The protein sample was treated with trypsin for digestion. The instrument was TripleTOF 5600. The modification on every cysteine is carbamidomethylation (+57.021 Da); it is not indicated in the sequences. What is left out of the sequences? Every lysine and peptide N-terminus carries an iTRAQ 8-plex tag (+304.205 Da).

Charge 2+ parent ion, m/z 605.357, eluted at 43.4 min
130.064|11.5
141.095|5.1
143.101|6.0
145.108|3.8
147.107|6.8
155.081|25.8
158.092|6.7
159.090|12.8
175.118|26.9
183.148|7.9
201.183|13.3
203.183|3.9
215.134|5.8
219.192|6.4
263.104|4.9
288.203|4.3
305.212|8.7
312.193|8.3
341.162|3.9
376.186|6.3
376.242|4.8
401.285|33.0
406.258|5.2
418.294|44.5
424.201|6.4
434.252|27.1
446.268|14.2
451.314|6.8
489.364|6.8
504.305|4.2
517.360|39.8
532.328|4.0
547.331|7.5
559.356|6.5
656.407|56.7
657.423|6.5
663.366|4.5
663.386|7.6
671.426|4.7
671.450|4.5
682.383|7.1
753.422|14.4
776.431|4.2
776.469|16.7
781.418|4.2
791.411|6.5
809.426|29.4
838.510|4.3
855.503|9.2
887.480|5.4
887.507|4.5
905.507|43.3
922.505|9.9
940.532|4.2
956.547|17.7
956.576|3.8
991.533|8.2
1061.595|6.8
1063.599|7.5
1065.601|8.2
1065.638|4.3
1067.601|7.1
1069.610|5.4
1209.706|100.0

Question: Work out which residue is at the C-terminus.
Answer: Arginine [R].

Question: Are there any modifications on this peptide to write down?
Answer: Negative.

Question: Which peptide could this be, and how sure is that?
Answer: EIFDLIR
Estimated confidence: very strong
Other candidates: none in contention

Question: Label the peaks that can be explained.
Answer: 175.118 y1 | 288.203 y2 | 401.285 y3 | 663.386 y5 | 776.469 y6 | 434.252 b1 | 547.331 b2 | 809.426 b4 | 922.505 b5 | 158.092 y1-NH3 | 791.411 b4-H2O | 406.258 a1 | 1209.706 precursor | 376.186 internal-IFD | 305.212 cleaved tag